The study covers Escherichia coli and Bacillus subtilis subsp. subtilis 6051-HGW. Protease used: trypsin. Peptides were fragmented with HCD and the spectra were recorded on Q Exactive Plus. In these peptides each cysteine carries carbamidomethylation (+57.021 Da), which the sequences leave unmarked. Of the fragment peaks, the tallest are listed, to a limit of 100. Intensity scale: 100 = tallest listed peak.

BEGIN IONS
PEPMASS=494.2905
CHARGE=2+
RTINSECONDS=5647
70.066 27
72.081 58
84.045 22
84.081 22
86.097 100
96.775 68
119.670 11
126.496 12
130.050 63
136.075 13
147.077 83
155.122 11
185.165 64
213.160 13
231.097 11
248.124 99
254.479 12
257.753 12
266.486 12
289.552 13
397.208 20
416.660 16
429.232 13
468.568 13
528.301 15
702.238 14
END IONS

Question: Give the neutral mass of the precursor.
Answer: M = (m/z − 1.00728) × 2 = 986.566 Da.

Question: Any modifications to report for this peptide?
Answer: No, none.

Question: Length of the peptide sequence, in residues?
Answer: Its length is 9 residues.

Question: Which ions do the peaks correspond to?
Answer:
* 72.081 = immonium V
* 84.045 = immonium Q-17
* 86.097 = immonium L/I
* 130.050 = y1-17
* 147.077 = y1
* 185.165 = a2
* 213.160 = b2
* 231.097 = y2-17
* 248.124 = y2
* 397.208 = b4-18
* 429.232 = internal DSIL
* 528.301 = b5

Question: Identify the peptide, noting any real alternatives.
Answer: LVDSILVTQ (high)

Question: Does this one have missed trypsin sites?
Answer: None were missed.

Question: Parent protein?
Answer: D-allose-binding periplasmic protein (alsB, P39265, Escherichia coli), residues 303 to 311.

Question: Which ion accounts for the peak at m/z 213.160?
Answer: m/z 213.160 corresponds to b2, i.e. the first 2 residues (LV), charge 1+.